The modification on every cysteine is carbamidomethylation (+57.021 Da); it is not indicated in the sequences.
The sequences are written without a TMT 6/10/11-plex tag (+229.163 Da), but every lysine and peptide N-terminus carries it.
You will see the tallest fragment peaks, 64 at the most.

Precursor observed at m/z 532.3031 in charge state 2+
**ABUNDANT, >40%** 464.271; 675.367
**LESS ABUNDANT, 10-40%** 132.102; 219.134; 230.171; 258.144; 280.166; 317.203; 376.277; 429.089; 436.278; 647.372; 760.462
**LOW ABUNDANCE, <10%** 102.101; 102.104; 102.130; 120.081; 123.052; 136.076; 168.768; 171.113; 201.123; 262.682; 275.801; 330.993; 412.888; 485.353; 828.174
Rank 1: SFPNIGSL
Estimated confidence: 99%
Could also be: -
Modified residues: only the fixed ones | Molecular formula: C46[13C]4H79N10[15N]O14 | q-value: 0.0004 | From protein: Exostosin glycosyltransferase 2 (Ext2, A0A0G2KAH7) | Protein positions: 784-791 | Precursor neutral mass: 1062.592 Da | Residues the ladder does not order: P3-N4, I5-G6
Assignments:
120.081,imm. F
132.102,y1
171.113,internal IG
201.123,y2-H2O
219.134,y2
230.171,whole tag
258.144,y3-H2O
317.203,b1
436.278,a2
464.271,b2
647.372,a4
675.367,b4

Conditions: Source species: Rattus norvegicus. The sample: strain: INS-1E; material: cell lysate; medium: Krebs-Ringer bicarbonate HEPES buffer; multiplexed conditions: high glucose 16.7 mM and low glucose 2.5 mM at 5, 30 and 60 min. The proteins underwent trypsin digestion. MS used: LTQ Orbitrap Elite.